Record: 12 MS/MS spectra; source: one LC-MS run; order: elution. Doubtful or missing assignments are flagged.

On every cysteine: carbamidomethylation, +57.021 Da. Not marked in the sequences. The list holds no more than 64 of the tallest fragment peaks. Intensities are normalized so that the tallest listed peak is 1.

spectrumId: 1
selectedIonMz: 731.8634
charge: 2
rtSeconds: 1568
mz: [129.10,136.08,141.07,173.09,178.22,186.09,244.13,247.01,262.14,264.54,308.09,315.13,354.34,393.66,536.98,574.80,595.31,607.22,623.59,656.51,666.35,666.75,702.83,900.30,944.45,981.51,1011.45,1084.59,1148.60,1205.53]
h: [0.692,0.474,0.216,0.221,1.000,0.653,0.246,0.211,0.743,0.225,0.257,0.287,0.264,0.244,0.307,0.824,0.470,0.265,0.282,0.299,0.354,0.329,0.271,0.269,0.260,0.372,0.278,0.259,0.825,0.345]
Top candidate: GGAEPASNLATSM(+15.99)LK, 90%
Modified residues: oxidation on M13 | Precursor error: -0.7 ppm | Matched intensity: 37% | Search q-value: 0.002 | Neutral mass: 1461.712 Da
Ion assignments: 129.10 is y1-H2O, 186.09 is b3, 315.13 is b4, 574.80 is y11 2+, 595.31 is y5, 666.35 is y6, 1084.59 is y11-CH4SO, 1148.60 is y11

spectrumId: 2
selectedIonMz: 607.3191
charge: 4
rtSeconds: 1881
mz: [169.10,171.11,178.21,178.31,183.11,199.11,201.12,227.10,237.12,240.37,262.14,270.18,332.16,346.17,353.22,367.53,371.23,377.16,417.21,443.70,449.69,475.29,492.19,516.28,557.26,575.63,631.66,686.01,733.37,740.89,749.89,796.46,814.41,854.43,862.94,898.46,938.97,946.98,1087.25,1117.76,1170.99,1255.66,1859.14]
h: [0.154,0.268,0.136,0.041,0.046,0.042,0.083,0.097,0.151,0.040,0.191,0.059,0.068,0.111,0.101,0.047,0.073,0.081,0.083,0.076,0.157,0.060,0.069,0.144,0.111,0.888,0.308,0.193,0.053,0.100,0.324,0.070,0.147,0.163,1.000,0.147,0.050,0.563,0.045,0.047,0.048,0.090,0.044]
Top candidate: AVVTYPAPEGSVSDEKLAHTLNK, 99%
Modified residues: none | Precursor error: -0.7 ppm | Matched intensity: 78% | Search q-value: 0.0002 | Neutral mass: 2425.247 Da
Ion assignments: 169.10 is int(PA), 171.11 is b2, 183.11 is int(VT-H2O), 199.11 is int(PE-CO), 201.12 is int(VT), 227.10 is int(PE), 270.18 is b3, 332.16 is int(YPA), 353.22 is b4-H2O, 371.23 is b4, 475.29 is y4, 516.28 is b5-H2O, 557.26 is int(PEGSVS), 575.63 is y16 3+, 631.66 is y18 3+, 686.01 is y19 3+, 740.89 is y14-H2O 2+, 749.89 is y14 2+, 796.46 is y7, 814.41 is y15 2+, 854.43 is y16-NH3 2+, 862.94 is y16 2+, 898.46 is y17 2+, 946.98 is y18 2+, 1255.66 is y11

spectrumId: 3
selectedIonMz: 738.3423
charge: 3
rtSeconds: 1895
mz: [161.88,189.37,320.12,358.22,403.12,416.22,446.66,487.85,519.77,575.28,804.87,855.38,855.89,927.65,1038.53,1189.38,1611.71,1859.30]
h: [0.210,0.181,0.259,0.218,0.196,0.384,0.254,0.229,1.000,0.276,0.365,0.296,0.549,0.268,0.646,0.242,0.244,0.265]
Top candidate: FDGAITYYDEPPENGKPSGR, 90%
Modified residues: none | Precursor error: -1.0 ppm | Matched intensity: 62% | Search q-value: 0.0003 | Neutral mass: 2212.005 Da
Ion assignments: 320.12 is b3, 416.22 is y4, 519.77 is y10 2+, 575.28 is y11-H2O 2+, 804.87 is y14 2+, 855.38 is y15 2+, 855.89 is y15 2+ M+1, 1038.53 is y10

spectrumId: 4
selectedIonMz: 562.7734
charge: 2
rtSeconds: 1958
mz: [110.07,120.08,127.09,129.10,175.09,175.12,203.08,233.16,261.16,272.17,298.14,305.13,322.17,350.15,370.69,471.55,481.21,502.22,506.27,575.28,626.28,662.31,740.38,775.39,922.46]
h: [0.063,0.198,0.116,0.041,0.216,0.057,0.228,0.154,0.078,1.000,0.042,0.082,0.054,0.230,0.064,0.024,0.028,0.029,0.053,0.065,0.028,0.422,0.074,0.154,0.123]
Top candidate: AMFLSTSDPR, 99%
Modified residues: none | Precursor error: -0.8 ppm | Matched intensity: 81% | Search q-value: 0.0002 | Neutral mass: 1123.532 Da
Ion assignments: 120.08 is F immonium, 175.09 is a2, 175.12 is y1, 203.08 is b2, 233.16 is int(FL-CO), 261.16 is int(FL), 272.17 is y2, 350.15 is b3, 575.28 is y5, 662.31 is y6, 775.39 is y7, 922.46 is y8

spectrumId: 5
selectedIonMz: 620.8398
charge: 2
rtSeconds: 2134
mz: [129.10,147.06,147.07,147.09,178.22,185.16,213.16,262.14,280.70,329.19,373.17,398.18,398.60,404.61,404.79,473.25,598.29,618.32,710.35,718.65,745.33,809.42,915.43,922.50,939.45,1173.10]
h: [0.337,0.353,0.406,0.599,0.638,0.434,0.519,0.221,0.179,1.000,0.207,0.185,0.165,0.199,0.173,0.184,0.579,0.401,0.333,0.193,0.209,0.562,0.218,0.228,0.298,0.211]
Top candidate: IVLAVM(+15.99)PGDPGR, 90%
Modified residues: oxidation on M6 | Precursor error: +0.4 ppm | Matched intensity: 35% | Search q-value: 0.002 | Neutral mass: 1239.665 Da
Ion assignments: 185.16 is a2, 213.16 is b2, 329.19 is y3, 373.17 is y7 2+, 598.29 is y6, 745.33 is y7, 915.43 is y9

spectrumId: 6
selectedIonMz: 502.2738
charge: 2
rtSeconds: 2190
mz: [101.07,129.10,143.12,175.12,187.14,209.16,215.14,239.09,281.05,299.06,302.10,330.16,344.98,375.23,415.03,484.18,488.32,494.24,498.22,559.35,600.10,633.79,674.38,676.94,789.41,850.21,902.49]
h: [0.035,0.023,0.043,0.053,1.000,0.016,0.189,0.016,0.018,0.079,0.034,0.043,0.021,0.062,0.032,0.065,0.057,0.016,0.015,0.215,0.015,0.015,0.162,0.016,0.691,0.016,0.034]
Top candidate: TLDDALSIR, 99%
Modified residues: none | Precursor error: -1.5 ppm | Matched intensity: 86% | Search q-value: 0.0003 | Neutral mass: 1002.533 Da
Ion assignments: 175.12 is y1, 187.14 is a2, 215.14 is b2, 302.10 is int(DDA), 330.16 is b3, 375.23 is y3, 488.32 is y4, 498.22 is b5-H2O, 559.35 is y5, 674.38 is y6, 789.41 is y7, 902.49 is y8

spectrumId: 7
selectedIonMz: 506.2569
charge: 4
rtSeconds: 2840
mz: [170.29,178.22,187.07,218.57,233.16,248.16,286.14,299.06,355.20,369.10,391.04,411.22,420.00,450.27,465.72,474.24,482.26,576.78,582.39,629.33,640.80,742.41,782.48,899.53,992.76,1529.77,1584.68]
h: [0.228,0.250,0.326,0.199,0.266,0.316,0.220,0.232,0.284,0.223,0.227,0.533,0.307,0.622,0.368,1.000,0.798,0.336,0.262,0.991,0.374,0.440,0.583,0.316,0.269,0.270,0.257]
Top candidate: RKGQESFNFGELFAYTK, 90%
Modified residues: none | Precursor error: -1.1 ppm | Matched intensity: 49% | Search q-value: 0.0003 | Neutral mass: 2020.998 Da
Ion assignments: 187.07 is int(GE), 248.16 is y2, 411.22 is y3, 465.72 is b8-NH3 2+, 474.24 is b8 2+, 482.26 is y4, 629.33 is y5, 640.80 is b11 2+, 742.41 is y6

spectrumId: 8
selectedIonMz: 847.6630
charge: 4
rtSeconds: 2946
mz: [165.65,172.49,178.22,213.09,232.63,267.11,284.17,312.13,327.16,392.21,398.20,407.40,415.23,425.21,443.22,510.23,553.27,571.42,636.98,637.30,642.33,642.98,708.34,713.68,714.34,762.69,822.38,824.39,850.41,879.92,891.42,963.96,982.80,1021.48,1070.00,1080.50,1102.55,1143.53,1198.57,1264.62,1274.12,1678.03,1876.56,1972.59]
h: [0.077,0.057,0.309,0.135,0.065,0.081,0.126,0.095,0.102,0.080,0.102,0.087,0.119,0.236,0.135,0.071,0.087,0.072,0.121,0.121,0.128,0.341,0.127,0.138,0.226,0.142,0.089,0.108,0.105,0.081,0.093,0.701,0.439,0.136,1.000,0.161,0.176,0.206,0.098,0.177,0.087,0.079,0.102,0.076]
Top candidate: LGSGGAPGTGSFLFPDPAVEHEALTEAAHASEHK, 90%
Modified residues: none | Precursor error: +1.8 ppm | Matched intensity: 63% | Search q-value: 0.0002 | Neutral mass: 3386.623 Da
Ion assignments: 213.09 is int(PD), 267.11 is int(EH), 284.17 is y2, 327.16 is int(APGT), 415.23 is a6, 425.21 is b6-H2O, 443.22 is b6, 553.27 is y5-H2O, 642.98 is y18 3+, 708.34 is y6, 713.68 is y20 3+, 762.69 is y21 3+, 824.39 is b11-H2O, 850.41 is y8, 879.92 is y16 2+, 963.96 is y18 2+, 1021.48 is y19 2+, 1070.00 is y20 2+, 1080.50 is y10, 1102.55 is b13, 1143.53 is y21 2+, 1264.62 is y12

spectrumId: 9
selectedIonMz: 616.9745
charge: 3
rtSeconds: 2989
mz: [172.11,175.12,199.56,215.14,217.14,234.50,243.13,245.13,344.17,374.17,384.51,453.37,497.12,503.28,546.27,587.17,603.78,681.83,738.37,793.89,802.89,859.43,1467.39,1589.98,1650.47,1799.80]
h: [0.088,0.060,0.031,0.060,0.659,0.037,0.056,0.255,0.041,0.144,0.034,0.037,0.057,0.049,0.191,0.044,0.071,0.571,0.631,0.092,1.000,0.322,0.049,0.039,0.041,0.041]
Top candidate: MLEIGVDRGGSLEMWR, 90%
Modified residues: none | Precursor error: -0.3 ppm | Matched intensity: 88% | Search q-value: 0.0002 | Neutral mass: 1847.902 Da
Ion assignments: 175.12 is y1, 215.14 is int(LE-CO), 217.14 is a2, 243.13 is int(LE), 245.13 is b2, 344.17 is y2-NH3, 374.17 is b3, 546.27 is y9 2+, 603.78 is y10 2+, 681.83 is y12 2+, 738.37 is y13 2+, 793.89 is y14-H2O 2+, 802.89 is y14 2+, 859.43 is y15 2+

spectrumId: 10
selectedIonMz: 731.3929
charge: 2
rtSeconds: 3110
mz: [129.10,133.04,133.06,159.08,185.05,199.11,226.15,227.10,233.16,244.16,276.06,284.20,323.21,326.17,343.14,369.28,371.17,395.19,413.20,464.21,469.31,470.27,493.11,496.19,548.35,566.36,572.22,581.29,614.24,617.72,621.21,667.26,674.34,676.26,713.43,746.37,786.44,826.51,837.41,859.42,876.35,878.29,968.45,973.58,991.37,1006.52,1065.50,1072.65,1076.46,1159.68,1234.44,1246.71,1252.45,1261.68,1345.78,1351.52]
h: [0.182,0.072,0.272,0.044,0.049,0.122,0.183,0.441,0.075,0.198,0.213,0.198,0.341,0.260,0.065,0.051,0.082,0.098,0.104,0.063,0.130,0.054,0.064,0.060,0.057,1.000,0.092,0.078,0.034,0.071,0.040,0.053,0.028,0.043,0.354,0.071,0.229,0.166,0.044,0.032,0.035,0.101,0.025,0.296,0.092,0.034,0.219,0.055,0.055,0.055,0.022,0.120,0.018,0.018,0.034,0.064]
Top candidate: LGLLPMYAVNQDK, 90%
Modified residues: none | Precursor error: +1.0 ppm | Matched intensity: 10% | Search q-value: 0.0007 | Neutral mass: 1460.771 Da
Ion assignments: 129.10 is y1-H2O, 284.20 is b3, 674.34 is y6, 837.41 is y7, 968.45 is y8, 1065.50 is y9
Further peaks fit a co-eluting peptide: DCGCKPCICTVPEVSSVFIFPPKPK, 4+, precursor 731.36. Ions: 244.16 is y2, 276.06 is b2, 469.31 is y4, 493.11 is b4, 566.36 is y5, 621.21 is b5, 713.43 is y6, 826.51 is y7, 878.29 is b7, 973.58 is y8, 991.37 is b8, 1072.65 is y9, 1159.68 is y10, 1246.71 is y11, 1252.45 is b10, 1345.78 is y12, 1351.52 is b11

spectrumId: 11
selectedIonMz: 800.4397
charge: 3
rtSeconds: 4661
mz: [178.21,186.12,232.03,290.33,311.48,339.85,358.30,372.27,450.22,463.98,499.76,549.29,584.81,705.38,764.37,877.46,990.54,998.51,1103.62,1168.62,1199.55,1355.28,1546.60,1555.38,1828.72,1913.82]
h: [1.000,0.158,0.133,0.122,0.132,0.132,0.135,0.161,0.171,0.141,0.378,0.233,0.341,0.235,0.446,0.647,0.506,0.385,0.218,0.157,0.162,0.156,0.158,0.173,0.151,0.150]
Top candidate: NVEKAEVLDVAQLLLNSLDTSK, 90%
Modified residues: none | Precursor error: +0.7 ppm | Matched intensity: 57% | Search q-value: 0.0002 | Neutral mass: 2398.297 Da
Ion assignments: 186.12 is a2, 450.22 is y4, 499.76 is b9 2+, 549.29 is b10 2+, 584.81 is b11 2+, 705.38 is b13 2+, 764.37 is y7, 877.46 is y8, 990.54 is y9, 998.51 is b9, 1103.62 is y10, 1168.62 is b11

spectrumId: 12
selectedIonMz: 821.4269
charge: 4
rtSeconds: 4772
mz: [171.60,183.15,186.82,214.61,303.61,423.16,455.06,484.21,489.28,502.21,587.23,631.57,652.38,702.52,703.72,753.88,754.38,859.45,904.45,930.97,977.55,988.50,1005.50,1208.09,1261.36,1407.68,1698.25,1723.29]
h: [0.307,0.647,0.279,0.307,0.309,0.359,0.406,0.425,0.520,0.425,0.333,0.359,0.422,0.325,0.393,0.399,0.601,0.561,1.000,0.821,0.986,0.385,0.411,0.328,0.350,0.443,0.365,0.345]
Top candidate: DASEVLGPIEQALVGSPIVDAEDPVELGHVAR, 60%
Neutral mass: 3281.678 Da
Ion assignments: 484.21 is b5-H2O, 489.28 is y9 2+, 502.21 is b5, 652.38 is y6, 753.88 is y14 2+, 754.38 is y14 2+ M+1, 930.97 is y18 2+, 977.55 is y9, 1407.68 is y13

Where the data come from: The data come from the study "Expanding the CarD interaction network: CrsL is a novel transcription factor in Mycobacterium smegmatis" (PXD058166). The biological source of the sample is Mycolicibacterium smegmatis. Sample details: material: cells; genotype: wild type (untagged); time: stationary phase (24 h); medium: Middlebrook 7H9 with 0.2% glycerol and 0.05% Tween 80; extract: anti-FLAG immunoprecipitation eluate. Enzyme: trypsin. Acquired on Orbitrap Fusion Lumos with HCD.